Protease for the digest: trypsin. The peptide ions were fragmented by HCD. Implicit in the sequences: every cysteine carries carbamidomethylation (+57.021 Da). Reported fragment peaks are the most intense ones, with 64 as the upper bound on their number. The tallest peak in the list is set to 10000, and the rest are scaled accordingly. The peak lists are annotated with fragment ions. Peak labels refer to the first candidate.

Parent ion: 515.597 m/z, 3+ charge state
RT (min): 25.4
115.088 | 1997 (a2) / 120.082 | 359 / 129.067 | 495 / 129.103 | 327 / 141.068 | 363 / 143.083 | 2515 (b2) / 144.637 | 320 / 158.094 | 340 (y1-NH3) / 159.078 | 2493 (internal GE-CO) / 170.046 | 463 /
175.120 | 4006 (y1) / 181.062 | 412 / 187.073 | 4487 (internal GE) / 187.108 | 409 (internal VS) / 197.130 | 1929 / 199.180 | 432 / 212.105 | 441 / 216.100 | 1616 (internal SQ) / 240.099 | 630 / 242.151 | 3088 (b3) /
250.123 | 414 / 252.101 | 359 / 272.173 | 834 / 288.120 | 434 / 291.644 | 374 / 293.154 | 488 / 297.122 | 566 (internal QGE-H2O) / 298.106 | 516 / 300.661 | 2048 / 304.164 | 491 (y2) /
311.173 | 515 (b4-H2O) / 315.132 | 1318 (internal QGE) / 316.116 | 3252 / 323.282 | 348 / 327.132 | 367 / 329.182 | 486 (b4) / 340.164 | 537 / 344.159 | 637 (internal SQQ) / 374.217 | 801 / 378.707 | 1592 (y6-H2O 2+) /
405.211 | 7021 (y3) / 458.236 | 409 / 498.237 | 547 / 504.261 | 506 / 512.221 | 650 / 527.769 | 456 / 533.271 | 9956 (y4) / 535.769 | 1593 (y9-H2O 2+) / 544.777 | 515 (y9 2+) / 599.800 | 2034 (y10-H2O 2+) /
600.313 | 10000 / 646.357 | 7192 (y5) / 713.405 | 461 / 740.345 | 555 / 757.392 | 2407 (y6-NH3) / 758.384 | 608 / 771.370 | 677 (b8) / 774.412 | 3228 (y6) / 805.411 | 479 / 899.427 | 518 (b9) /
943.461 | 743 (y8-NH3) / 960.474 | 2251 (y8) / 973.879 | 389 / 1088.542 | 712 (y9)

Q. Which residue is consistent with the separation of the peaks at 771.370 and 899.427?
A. gap=128.057; residue=glutamine (Q); residue mass=128.059

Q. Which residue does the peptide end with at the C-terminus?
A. R, arginine.

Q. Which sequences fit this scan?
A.
  AAVSQQGEQLQTER (99%)

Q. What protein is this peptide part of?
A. FYVE and coiled-coil domain-containing protein 1 (FYCO1, Q9BQS8), residues 265 to 278.

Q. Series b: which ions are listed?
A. b2, b3, b4, b8 and b9.

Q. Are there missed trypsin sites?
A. No site was missed.

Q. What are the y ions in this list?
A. y1, y2, y3, y4, y5, y6, y8 and y9.